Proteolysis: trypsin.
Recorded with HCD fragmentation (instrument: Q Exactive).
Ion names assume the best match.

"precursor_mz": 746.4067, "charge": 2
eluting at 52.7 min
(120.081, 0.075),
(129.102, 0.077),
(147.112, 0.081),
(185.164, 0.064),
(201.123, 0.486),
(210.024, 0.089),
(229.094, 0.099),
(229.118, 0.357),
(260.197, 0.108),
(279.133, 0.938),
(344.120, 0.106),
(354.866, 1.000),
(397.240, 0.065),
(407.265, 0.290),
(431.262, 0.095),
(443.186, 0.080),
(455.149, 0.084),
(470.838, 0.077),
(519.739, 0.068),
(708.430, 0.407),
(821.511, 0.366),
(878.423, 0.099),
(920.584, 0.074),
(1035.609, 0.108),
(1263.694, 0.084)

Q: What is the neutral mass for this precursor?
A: 1490.799 Da; that is (m/z − 1.00728) times 2.

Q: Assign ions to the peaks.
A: y1 +K = 147.112; y2 +I = 260.197; y3 +F = 407.265; y6 +TTV = 708.430; y7 +I = 821.511; y8 +V = 920.584; y9 +D = 1035.609; y11 +NN = 1263.694; b2 +VE = 229.118; y1-18 = 129.102; a2 = 201.123; internal NN = 229.094; internal NND = 344.120; internal NNDV = 443.186; F immonium = 120.081

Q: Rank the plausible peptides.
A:
#1 VENNDVITTVFIK (confidence 99%)

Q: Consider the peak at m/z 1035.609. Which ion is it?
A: What appears at m/z 1035.609 is y9, namely the last 9 residues (DVITTVFIK), charge 1+.

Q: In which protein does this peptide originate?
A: General negative regulator of transcription subunit 1 (CDC39, P25655), residues 1586 to 1598.

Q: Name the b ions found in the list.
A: b2.